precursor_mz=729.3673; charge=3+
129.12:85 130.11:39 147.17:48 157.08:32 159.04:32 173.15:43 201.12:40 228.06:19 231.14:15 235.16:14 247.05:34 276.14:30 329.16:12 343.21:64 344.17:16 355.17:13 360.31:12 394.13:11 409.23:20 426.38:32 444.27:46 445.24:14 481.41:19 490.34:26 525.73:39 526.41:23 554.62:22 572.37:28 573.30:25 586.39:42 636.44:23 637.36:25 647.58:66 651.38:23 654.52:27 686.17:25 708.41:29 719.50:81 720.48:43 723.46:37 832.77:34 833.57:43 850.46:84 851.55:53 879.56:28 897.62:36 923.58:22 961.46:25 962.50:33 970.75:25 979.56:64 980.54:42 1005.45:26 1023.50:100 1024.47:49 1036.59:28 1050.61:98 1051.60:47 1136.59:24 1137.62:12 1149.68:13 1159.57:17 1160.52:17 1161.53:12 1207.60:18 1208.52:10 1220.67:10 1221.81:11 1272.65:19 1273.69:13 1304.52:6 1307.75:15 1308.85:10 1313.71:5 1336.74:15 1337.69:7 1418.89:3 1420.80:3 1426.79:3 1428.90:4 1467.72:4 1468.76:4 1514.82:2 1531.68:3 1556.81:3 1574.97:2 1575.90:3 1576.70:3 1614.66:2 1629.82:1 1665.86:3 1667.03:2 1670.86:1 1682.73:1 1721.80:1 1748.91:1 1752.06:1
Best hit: MDFKEDLSGIAEMFKTPVK
Est. probability: 0.99
Intensity explained: 62%; Organism: Homo sapiens; Observed mass: 2185.080 Da; Stretches of unproven order: M1-D2, P17-V18
Ions assigned: y1-H2O at 129.12, y1 at 147.17, b2 at 247.05, y3 at 343.21, y6++ at 360.31, b3 at 394.13, y4 at 444.27, y4 M+1 at 445.24, y8++ at 490.34, y9++ at 525.73, y5 at 572.37, y17+++ or b17+++ at 647.58, b5 at 651.38, y12++ at 654.52, y6 at 719.50, y6 M+1 at 720.48, prec-H2O+++ at 723.46, y15++ at 832.77, y7 at 850.46, y7 M+1 at 851.55, b7 at 879.56, y8-H2O or y17-H2O++ at 961.46, y17++ at 970.75, y8 at 979.56, y8 M+1 at 980.54, b9-H2O at 1005.45, b9 at 1023.50, b9 M+1 at 1024.47, y9 at 1050.61, y9 M+1 at 1051.60, b10 at 1136.59, b10 M+1 at 1137.62, b11 at 1207.60, b11 M+1 at 1208.52, y11 at 1220.67, y12 at 1307.75, y12 M+1 at 1308.85, b12 at 1336.74, b12 M+1 at 1337.69, y13 at 1420.80, b13 at 1467.72, b13 M+1 at 1468.76, b14 at 1614.66

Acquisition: Derived from Homo sapiens. Sample conditions: strain: HEK293T; material: cells; extract: GFP-Trap immunoprecipitate, on-bead tryptic digest. Proteins were proteolysed with trypsin. MS instrument: Orbitrap Fusion | fragmentation: HCD. MS2 resolution: low (0.5 m/z tolerance).